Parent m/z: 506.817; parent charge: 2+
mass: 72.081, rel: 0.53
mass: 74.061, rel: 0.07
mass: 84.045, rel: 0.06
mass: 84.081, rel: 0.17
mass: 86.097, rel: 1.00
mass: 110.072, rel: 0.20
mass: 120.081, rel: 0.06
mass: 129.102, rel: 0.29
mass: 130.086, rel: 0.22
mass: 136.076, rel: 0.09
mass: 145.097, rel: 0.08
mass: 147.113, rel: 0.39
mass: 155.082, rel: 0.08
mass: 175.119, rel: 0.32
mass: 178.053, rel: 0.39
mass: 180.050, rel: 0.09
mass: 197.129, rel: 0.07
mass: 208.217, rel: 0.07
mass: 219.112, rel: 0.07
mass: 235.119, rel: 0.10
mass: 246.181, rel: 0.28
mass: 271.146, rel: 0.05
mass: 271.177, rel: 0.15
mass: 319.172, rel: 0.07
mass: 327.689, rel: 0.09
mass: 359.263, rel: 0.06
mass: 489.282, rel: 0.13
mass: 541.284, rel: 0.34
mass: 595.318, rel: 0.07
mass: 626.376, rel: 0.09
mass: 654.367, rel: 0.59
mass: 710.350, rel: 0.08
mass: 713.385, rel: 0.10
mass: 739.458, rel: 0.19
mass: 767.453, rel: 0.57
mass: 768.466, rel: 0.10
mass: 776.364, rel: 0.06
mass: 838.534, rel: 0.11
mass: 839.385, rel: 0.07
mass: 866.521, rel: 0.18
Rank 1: (cam)-RAANALLVK [35%]
Measured neutral mass: 1011.619 Da
Fragment ions: 72.081 = imm(V), 84.081 = imm(K-NH3), 86.097 = imm(L/I), 129.102 = y1-H2O, 130.086 = y1-NH3, 147.113 = y1, 246.181 = y2, 271.146 = b5++, 319.172 = b6-NH3++, 327.689 = b6++, 359.263 = y3, 541.284 = b5, 626.376 = a6, 654.367 = b6, 739.458 = a7, 767.453 = b7, 866.521 = b8

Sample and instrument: This sample is of Amycolatopsis mediterranei S699 origin. Sample details: material: cells. Digest: trypsin. The mass spectrometer used for acquisition was Q Exactive.